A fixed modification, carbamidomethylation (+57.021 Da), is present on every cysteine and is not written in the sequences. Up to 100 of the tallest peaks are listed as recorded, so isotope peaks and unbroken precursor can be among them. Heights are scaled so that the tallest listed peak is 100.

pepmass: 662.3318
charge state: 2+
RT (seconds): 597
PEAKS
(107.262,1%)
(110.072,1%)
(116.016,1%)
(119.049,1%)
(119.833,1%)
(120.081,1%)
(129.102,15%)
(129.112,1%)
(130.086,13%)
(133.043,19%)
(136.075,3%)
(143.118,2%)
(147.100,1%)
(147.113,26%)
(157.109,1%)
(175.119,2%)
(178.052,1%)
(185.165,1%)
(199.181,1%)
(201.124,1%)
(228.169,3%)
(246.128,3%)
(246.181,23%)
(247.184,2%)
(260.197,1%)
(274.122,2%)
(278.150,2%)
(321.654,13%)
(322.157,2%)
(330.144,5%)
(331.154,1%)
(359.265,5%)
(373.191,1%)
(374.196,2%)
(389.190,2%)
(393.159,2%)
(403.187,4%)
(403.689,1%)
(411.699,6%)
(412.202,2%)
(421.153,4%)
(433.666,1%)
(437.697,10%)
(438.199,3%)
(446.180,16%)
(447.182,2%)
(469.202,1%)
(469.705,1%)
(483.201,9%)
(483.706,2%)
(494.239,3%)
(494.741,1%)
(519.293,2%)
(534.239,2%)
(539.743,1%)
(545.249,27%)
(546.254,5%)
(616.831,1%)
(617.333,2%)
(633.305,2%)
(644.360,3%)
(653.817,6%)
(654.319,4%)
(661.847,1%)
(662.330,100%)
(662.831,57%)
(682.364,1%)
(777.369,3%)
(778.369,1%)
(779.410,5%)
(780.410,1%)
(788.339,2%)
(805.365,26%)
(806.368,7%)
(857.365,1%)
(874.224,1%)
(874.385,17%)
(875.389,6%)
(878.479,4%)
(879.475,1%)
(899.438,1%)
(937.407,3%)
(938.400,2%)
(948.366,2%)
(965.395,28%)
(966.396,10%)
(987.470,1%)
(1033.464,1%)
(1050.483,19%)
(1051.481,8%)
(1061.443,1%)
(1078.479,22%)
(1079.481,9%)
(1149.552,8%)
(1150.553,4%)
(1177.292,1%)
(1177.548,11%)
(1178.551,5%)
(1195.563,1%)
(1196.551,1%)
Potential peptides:
  [Carbamyl]-RMDVPYCIVK	doubtful, 35%
Observed mass: 1322.649 Da
Explained peaks: 129.102: y1-H2O, 129.112: Imm-R, 130.086: y1-NH3, 133.043: Imm-C(cam), 136.075: Imm-Y, 147.113: y1, 228.169: y2-H2O, 246.128: internal CI-CO, 246.181: y2, 247.184: y2 isotope, 274.122: internal CI, 321.654: b5^2, 322.157: b5^2 isotope, 331.154: b2, 359.265: y3, 373.191: internal CIV, 403.187: b6^2, 403.689: b6^2 isotope, 421.153: internal PYC, 446.180: b3, 447.182: b3 isotope, 483.201: b7^2, 483.706: b7^2 isotope, 519.293: y4, 534.239: internal PYCI, 539.743: b8^2, 545.249: b4, 546.254: b4 isotope, 633.305: internal PYCIV, 653.817: precursor-NH3^2, 654.319: precursor-NH3^2 isotope, 662.330: precursor^2, 662.831: precursor^2 isotope, 682.364: y5, 777.369: a6, 778.369: a6 isotope, 779.410: y6, 780.410: y6 isotope, 788.339: b6-NH3, 805.365: b6, 806.368: b6 isotope, 878.479: y7, 879.475: y7 isotope, 937.407: a7, 948.366: b7-NH3, 965.395: b7, 966.396: b7 isotope, 1050.483: a8, 1051.481: a8 isotope, 1061.443: b8-NH3, 1078.479: b8, 1079.481: b8 isotope, 1149.552: a9, 1150.553: a9 isotope, 1177.548: b9, 1178.551: b9 isotope

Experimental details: Species listed for the study: Dictyostelium discoideum and Salmonella enterica subsp. enterica serovar Typhimurium str. 14028S. Digestion enzyme: trypsin. Spectra were recorded on Q Exactive using HCD fragmentation.